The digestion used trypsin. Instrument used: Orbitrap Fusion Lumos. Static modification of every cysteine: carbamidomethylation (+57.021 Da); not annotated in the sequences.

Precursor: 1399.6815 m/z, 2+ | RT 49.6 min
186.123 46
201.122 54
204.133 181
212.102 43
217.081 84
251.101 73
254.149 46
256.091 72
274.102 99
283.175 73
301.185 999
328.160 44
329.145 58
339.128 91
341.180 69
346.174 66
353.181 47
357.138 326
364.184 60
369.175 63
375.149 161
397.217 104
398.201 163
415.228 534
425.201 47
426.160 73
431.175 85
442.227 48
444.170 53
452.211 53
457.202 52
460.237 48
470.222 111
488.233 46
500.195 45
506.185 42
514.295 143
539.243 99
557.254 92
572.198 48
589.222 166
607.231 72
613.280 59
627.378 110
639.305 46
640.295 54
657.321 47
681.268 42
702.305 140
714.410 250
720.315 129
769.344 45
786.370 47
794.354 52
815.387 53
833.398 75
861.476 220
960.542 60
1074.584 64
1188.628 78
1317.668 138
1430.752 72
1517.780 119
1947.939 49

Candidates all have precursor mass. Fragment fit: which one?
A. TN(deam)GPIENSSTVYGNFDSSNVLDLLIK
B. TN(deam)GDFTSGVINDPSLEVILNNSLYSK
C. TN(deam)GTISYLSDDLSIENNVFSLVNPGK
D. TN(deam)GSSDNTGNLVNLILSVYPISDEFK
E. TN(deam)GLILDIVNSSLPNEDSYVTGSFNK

It's C: TN(deam)GTISYLSDDLSIENNVFSLVNPGK. Per candidate, the matched b and y ions number 3 for A, 2 for B, 18 for C, 2 for D and 2 for E.

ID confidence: probable, 95%
What each peak is: [(186.12, "y2-H2O"), (201.12, "internal IS"), (204.13, "y2"), (212.10, "internal NP"), (217.08, "b2"), (251.10, "internal SY"), (256.09, "b3-H2O"), (274.10, "b3"), (283.18, "y3-H2O"), (301.19, "y3"), (328.16, "internal NNV"), (346.17, "internal ISY-H2O"), (357.14, "b4-H2O"), (364.18, "internal ISY"), (375.15, "b4"), (397.22, "y4-H2O"), (398.20, "y4-NH3"), (415.23, "y4"), (431.18, "internal LSDD"), (457.20, "internal ENNV"), (460.24, "a5"), (470.22, "b5-H2O"), (488.23, "b5"), (514.30, "y5"), (557.25, "b6-H2O"), (627.38, "y6"), (714.41, "y7"), (720.32, "b7-H2O"), (833.40, "b8-H2O"), (861.48, "y8"), (960.54, "y9"), (1074.58, "y10"), (1188.63, "y11"), (1317.67, "y12"), (1430.75, "y13"), (1517.78, "y14"), (1947.94, "y18")]